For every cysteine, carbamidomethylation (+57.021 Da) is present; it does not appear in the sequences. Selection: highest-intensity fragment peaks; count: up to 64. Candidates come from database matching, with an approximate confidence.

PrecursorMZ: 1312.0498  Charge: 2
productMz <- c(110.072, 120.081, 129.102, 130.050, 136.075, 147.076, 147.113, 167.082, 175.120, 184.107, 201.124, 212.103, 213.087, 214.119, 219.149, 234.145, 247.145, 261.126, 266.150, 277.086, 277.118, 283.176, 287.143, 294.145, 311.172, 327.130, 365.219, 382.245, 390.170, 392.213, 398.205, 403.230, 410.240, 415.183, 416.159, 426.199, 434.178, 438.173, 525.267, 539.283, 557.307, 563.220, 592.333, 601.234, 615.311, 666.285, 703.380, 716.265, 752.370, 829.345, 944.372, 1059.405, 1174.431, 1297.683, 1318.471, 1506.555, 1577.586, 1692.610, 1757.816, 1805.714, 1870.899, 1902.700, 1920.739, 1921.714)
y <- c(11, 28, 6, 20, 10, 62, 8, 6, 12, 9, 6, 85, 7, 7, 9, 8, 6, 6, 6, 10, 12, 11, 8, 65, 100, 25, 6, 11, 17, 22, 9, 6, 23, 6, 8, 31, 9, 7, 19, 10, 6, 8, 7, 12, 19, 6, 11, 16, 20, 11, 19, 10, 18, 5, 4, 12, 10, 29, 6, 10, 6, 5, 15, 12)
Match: YDHGQDLDDDGSGMADIDPNVVFQ
How sure: very strong, 99%
Modifications: none
Chemical formula: C110H159N29O44S
Monoisotopic mass: 2622.0816 Da
Mass error: +1.3 ppm
Explained intensity: 59%
Source protein: DnaJ homolog subfamily C member 7 (SFRICE000738.2, A0A2H1WDK6)
Measured neutral mass: 2622.085 Da
Explained peaks: imm(H) (110.072), imm(F) (120.081), y1-17 (130.050), imm(Y) (136.075), y1 (147.076), y2-17 (277.118), y2 (294.145), internal-PNV (311.172), internal-DPN (327.130), internal-PNVV (410.240), internal-ADID (415.183), b3 (416.159), internal-DPNV (426.199), internal-DHGQ (438.173), internal-PNVVF (557.307), b5 (601.234), y6 (703.380), b6 (716.265), b7 (829.345), b8 (944.372), b9 (1059.405), b10 (1174.431), b12 (1318.471), b14 (1506.555), b15 (1577.586), b16 (1692.610), b17 (1805.714), b18-18 (1902.700), b18 (1920.739)

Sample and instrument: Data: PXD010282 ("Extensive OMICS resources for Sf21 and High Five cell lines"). Species listed for the study: Spodoptera frugiperda and Trichoplusia ni. Recorded for this sample: strain: Sf21; material: cells; extract: tryptic peptides, high pH reversed-phase prefractionated; method: MaxQuant Andromeda peak list, HCD FTMS. Digestion enzyme: trypsin. Peaks come from MaxQuant's processed lists, in which most multiply charged fragments are given as 1+.